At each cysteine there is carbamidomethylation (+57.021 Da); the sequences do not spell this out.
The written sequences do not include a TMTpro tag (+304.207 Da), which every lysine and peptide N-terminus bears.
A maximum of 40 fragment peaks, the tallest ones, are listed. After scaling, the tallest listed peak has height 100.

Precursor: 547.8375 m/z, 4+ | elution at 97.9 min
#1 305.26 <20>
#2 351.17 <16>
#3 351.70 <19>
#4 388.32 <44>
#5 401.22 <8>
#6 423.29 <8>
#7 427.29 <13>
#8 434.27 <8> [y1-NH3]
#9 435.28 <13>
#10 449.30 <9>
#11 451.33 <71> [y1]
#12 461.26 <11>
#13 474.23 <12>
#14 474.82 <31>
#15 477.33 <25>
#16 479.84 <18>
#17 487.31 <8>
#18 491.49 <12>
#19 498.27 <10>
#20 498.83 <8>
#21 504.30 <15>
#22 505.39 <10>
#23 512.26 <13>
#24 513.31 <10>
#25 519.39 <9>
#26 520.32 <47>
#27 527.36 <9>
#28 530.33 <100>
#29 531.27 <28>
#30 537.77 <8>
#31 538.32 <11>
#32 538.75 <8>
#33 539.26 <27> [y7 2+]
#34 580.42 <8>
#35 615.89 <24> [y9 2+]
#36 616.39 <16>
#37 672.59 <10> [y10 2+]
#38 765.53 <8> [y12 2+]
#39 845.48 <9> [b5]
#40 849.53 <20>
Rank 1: QLLGELPGLIGDQVK
Certainty: 90%
Mods: only the fixed ones | Monoisotopic mass: 2187.3124 Da | Intensity explained: 21% | Order not fixed by the main ion series: Q1-L3, G4-E5, P7-G8, L9-V14

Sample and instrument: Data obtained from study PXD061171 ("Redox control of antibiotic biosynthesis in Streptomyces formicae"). The sample comes from Streptomyces formicae. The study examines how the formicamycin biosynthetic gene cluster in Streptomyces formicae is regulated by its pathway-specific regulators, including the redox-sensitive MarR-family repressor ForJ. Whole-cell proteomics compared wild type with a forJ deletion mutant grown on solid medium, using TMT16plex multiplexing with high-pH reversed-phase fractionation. Experimental condition: material: whole-cell biomass; medium: SFM agar; time: 5 days growth. Proteins were subjected to digestion with trypsin. MS/MS on Orbitrap Eclipse, fragmentation by CID. Expect fragment mass errors of up to 0.5 m/z.